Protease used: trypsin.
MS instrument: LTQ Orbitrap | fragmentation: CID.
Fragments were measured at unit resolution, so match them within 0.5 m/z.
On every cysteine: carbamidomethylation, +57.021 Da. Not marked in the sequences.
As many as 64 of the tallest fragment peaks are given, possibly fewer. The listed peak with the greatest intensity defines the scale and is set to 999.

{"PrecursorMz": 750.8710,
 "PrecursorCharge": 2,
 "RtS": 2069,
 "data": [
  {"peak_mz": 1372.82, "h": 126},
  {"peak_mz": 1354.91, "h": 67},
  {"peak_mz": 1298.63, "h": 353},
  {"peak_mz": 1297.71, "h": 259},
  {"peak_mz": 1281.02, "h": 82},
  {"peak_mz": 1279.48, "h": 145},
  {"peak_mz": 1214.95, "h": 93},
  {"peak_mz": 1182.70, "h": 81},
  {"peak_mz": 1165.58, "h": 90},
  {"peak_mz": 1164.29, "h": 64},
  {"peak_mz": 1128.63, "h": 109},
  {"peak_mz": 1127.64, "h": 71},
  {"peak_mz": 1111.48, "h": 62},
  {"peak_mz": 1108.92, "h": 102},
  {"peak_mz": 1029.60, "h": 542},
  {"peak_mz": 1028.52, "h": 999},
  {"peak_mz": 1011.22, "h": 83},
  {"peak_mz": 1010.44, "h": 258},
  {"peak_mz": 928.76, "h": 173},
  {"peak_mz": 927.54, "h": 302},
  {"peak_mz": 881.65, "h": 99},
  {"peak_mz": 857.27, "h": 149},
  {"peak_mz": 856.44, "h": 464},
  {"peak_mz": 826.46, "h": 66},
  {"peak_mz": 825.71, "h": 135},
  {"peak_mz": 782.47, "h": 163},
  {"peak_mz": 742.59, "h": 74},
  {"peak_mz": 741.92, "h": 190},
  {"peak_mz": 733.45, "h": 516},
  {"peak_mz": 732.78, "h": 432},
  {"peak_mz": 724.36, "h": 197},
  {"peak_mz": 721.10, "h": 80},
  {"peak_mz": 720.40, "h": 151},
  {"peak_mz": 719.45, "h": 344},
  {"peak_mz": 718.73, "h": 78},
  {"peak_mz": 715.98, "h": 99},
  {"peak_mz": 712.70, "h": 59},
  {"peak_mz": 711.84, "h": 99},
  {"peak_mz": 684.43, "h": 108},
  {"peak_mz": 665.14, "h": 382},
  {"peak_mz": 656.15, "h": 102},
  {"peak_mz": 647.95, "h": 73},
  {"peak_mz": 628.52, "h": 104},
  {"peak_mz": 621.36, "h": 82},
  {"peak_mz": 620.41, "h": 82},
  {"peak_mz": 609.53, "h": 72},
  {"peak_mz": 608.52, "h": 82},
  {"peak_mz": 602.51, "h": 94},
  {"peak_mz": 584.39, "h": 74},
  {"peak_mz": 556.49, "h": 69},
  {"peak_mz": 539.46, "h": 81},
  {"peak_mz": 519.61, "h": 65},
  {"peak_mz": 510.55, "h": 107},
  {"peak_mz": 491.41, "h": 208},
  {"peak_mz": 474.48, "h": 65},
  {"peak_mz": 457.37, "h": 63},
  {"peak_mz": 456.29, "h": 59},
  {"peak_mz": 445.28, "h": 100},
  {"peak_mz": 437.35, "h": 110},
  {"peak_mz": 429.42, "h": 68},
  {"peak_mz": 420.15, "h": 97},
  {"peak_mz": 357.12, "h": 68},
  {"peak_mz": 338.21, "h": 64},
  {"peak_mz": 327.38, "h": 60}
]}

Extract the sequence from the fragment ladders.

Precursor record: m/z 750.8710 | charge 2+ | neutral mass 1499.727 Da.

From a start of water plus a proton (19.018), the y ions read from the C-terminal end:
y(n) 491.41: +472.39 = a gap that this step does not resolve
y(n) 620.41: +129.00 = E
y(n) 719.45: +99.04 = V
y(n) 856.44: +136.99 = H
y(n) 927.54: +71.10 = A
y(n) 1028.52: +100.98 = T
y(n) 1127.64: +99.12 = V
Remainder from the last y ion to MH+: 373.09 = a gap that this step does not resolve

b ladder, read from the N-terminal end, beginning with a proton (1.007):
b(n) 782.47: +781.46 = a gap that this step does not resolve
b(n) 881.65: +99.18 = V
b(n) 1111.48: +229.83 = a gap, perhaps D + D, or E + T, or M + V
b(n) 1182.70: +71.22 = A
b(n) 1297.71: +115.01 = D
Last b ion to MH+ minus water: 185.01 = a gap, perhaps A + N, or G + K/Q

Between the cleavages of b 1111.48 and y 491.41, by the precursor mass: 101.15 = T

What the steps support is {373.09}VTAHVETAD{185.01}; they leave the rest open.

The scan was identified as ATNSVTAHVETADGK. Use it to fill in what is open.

ATNS accounts for the 373.09 gap (calc. 373.160).
GK accounts for the 185.01 gap (calc. 185.116).
The whole peptide comes to 1499.722 Da, against 1499.727 measured.

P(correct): 99%
Ions assigned:
- b4-17, 357.12
- a5, 445.28
- b5-17, 456.29
- y5, 491.41
- y6, 620.41
- y13^2, 665.14
- y7, 719.45
- y7+i, 720.40
- precursor-18^2, 741.92
- b8, 782.47
- y8, 856.44
- y8+i, 857.27
- b9, 881.65
- y9, 927.54
- y10, 1028.52
- y10+i, 1029.60
- b11, 1111.48
- y11, 1127.64
- b12-17, 1165.58
- b12, 1182.70
- b13, 1297.71